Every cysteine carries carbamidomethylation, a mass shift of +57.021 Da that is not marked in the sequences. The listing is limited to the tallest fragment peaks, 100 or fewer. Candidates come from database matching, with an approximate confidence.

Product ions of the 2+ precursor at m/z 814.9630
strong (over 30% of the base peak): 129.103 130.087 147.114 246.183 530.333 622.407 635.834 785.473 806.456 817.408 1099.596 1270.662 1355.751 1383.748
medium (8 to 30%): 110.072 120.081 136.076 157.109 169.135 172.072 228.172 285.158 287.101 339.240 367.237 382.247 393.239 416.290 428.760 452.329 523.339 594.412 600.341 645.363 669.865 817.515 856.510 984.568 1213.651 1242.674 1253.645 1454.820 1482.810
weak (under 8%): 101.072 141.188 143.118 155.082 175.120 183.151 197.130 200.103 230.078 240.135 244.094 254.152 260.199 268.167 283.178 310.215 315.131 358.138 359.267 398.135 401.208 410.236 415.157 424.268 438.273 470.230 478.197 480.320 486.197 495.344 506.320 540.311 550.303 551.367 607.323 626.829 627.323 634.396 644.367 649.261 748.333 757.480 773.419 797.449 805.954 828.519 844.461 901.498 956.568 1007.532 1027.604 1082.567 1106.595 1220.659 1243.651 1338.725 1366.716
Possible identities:
1. RGPLVVYAQDNGIVK, probability 0.99
Calculated mass: 1627.9046 Da
Mass error: +4.2 ppm
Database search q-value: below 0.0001
Organism: Candida albicans
Precursor neutral mass: 1627.911 Da
Annotated peaks:
147.114: y1
246.183: y2
359.267: y3
416.290: y4
530.333: y5
645.363: y6
773.419: y7
844.461: y8
1007.532: y9
1106.595: y10
424.268: b4
523.339: b5
622.407: b6
785.473: b7
393.239: b7(2+)
856.510: b8
428.760: b8(2+)
984.568: b9
1099.596: b10
550.303: b10(2+)
1213.651: b11
607.323: b11(2+)
1270.662: b12
635.834: b12(2+)
1383.748: b13
1482.810: b14
129.103: y1-H2O
130.087: y1-NH3
228.172: y2-H2O
1454.820: y14-H2O
1082.567: b10-NH3
1253.645: b12-NH3
626.829: b12-H2O(2+)
627.323: b12-NH3(2+)
1366.716: b13-NH3
495.344: a5
594.412: a6
757.480: a7
828.519: a8
956.568: a9
1242.674: a12
1355.751: a13
805.954: parent-H2O(2+)
806.456: parent-NH3(2+)
155.082: int(GP)
172.072: int(NG)
200.103: int(AQ)
230.078: int(DN)
244.094: int(QD)
268.167: int(GPL)
285.158: int(NGI)
287.101: int(DNG)
310.215: int(PLV)
315.131: int(AQD)
358.138: int(QDN)
367.237: int(GPLV)
415.157: int(QDNG)
478.197: int(YAQD)
101.072: Imm-Q
136.076: Imm-Y

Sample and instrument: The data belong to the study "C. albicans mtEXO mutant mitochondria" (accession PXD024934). Source organism: Candida albicans. enzyme=trypsin. The peptide ions were fragmented by HCD; the mass spectrometer was LTQ Orbitrap Elite.